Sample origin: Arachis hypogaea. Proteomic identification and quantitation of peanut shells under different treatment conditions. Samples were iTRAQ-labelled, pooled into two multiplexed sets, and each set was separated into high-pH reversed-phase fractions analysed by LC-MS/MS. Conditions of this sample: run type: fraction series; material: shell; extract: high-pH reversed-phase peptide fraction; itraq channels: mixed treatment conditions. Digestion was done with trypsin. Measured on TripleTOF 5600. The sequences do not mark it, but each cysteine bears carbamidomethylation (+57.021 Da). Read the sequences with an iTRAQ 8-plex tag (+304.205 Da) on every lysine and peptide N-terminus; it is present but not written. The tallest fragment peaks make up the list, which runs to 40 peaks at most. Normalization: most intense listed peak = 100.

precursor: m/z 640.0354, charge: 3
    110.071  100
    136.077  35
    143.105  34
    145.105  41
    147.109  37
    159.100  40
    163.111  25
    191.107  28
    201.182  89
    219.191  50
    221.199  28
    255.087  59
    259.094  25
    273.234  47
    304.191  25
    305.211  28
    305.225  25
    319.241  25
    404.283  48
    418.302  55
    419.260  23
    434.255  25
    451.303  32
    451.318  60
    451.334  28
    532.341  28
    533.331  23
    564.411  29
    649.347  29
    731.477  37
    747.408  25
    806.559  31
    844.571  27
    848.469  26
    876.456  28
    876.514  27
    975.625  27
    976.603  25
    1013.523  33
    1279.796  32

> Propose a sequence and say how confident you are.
{"VEDVEHVLELK": "90%"}

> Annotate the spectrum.
mz,ion
110.071,immonium H
305.211,whole tag
404.283,b1
451.318,y1
533.331,b2
564.411,y2
747.408,b4
848.469,a5
876.456,b5
1013.523,b6